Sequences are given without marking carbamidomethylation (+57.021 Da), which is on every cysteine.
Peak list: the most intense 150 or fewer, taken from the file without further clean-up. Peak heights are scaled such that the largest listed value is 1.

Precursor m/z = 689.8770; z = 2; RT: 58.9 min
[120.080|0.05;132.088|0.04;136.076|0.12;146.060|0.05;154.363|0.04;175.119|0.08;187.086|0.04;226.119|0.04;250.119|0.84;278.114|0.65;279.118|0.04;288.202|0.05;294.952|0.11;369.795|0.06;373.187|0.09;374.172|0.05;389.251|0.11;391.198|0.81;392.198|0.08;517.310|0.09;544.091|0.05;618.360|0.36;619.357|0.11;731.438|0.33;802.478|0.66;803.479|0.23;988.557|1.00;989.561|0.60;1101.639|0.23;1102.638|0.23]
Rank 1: NYIWALTQTLR - confident, 99%
Modifications: none | Monoisotopic mass: 1377.7405 Da | Mass error: -0.8 ppm | Matched intensity: 92%
Marked peaks: 136.076 imm Y, 175.119 y1, 250.119 a2, 278.114 b2, 279.118 b2 M+1, 288.202 y2, 373.187 b3-18, 374.172 b3-17, 389.251 y3, 391.198 b3, 392.198 b3 M+1, 517.310 y4, 618.360 y5, 731.438 y6, 802.478 y7, 803.479 y7 M+1, 988.557 y8, 989.561 y8 M+1, 1101.639 y9, 1102.638 y9 M+1

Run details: The sample comes from Homo sapiens. Fragmentation = HCD.